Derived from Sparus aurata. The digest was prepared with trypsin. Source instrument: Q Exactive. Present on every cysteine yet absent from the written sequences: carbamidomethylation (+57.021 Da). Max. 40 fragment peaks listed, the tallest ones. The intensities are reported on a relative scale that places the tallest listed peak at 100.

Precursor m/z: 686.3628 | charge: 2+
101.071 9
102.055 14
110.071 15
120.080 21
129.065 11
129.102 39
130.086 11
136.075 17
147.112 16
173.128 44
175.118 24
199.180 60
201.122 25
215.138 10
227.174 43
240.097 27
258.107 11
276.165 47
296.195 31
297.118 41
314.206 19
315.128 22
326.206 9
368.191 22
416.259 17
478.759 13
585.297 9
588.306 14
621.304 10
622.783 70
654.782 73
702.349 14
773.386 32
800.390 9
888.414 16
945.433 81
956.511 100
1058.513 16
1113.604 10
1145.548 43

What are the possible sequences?
  LLSIGDANGDIQR	very high

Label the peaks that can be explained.
101.071 is immonium Q | 175.118 is y1 | 199.180 is a2 | 227.174 is b2 | 296.195 is b3-H2O | 314.206 is b3 | 416.259 is y3 | 588.306 is y5 | 621.304 is y12-NH3^2+ | 702.349 is y6 | 773.386 is y7 | 888.414 is y8 | 945.433 is y9 | 1058.513 is y10 | 1145.548 is y11

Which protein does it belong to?
Histone-arginine methyltransferase CARM1 (CARM1, A0A671UKE5), residues 37 to 49.

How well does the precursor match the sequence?
With a calculated m/z of 686.3650, the error comes to -3.2 ppm.